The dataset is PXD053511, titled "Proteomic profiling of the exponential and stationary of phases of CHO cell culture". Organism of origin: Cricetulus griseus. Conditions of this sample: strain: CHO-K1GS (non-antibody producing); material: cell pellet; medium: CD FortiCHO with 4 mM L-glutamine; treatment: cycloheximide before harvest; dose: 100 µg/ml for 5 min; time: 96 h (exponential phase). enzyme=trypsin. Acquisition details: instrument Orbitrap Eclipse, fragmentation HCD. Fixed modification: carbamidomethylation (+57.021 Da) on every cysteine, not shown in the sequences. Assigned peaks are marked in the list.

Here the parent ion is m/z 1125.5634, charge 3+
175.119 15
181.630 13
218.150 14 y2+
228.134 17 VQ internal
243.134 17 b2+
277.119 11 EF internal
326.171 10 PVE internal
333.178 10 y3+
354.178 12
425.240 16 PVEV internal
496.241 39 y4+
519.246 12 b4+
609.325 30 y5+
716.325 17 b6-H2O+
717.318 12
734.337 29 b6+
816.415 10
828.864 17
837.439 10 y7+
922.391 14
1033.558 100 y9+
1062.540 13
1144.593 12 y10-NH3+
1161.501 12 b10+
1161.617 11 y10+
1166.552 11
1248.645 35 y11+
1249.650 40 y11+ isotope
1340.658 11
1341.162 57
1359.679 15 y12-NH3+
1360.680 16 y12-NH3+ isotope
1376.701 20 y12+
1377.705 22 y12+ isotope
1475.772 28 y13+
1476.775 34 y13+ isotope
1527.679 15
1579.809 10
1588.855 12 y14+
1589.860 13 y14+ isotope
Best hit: IEFETNPENSPADQTLIVQSQPVEVIYDAK (prob. 99%)
Mods: none
Formula: C149H232N36O53
Calculated monoisotopic mass: 3373.6565 Da
Precursor error: +3.5 ppm
Backbone bonds with an ion: 15 of 29
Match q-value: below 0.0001
Measured neutral mass: 3373.668 Da